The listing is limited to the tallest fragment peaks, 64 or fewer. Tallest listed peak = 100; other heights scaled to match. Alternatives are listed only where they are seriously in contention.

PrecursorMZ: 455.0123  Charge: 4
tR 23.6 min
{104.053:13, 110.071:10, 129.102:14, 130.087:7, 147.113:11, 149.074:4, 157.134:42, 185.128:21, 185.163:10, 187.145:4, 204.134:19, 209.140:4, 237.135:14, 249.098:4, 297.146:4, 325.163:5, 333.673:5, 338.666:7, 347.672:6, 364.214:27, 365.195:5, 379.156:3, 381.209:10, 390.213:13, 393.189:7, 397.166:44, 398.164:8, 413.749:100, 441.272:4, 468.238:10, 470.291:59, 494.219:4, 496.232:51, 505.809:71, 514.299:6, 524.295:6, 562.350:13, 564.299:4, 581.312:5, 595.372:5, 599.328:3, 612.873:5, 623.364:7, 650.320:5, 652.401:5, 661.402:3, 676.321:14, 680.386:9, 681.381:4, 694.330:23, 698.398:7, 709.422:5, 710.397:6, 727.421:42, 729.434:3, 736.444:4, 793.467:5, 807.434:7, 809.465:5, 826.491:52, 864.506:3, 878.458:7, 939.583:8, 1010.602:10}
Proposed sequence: MQHVPTIAIVGRPNVGK
ID confidence: high
Modifications: none; Monoisotopic mass: 1816.0142 Da; Share of listed intensity explained: 82%; Observed mass: 1816.020 Da; Order taken from the database: M1-H3, G11-R12, P13-V15
Fragment matches:
147.113 y1+
204.134 y2+
514.299 y5+
727.421 y7+
364.214 y7++
826.491 y8+
413.749 y8++
939.583 y9+
470.291 y9++
1010.602 y10+
505.809 y10++
562.350 y11++
612.873 y12++
661.402 y13++
441.272 y13+++
397.166 b3+
496.232 b4+
297.146 b5++
694.330 b6+
347.672 b6++
878.458 b8+
129.102 y1-H2O+
130.087 y1-NH3+
710.397 y7-NH3+
809.465 y8-NH3+
652.401 y13-H2O++
379.156 b3-H2O+
676.321 b6-H2O+
338.666 b6-H2O++
468.238 a4+
157.134 internal-IA-CO
185.128 internal-IA
209.140 internal-HV-CO
237.135 internal-HV
365.195 internal-QHV
104.053 immonium M
110.071 immonium H

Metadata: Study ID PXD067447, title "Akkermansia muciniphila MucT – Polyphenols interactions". The sample analysed here came from Akkermansia muciniphila ATCC BAA-835. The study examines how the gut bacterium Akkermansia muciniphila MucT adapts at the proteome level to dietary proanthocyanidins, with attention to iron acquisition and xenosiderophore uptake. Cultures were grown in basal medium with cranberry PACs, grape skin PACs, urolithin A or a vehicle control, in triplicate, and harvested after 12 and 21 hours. Recorded for this sample: strain: MucT (ATCC BAA-835); material: cells; medium: basal medium; treatment: vehicle control; time: 21 h. The protein sample was treated with trypsin for digestion. Instrument: Orbitrap Exploris 480; fragmentation: HCD.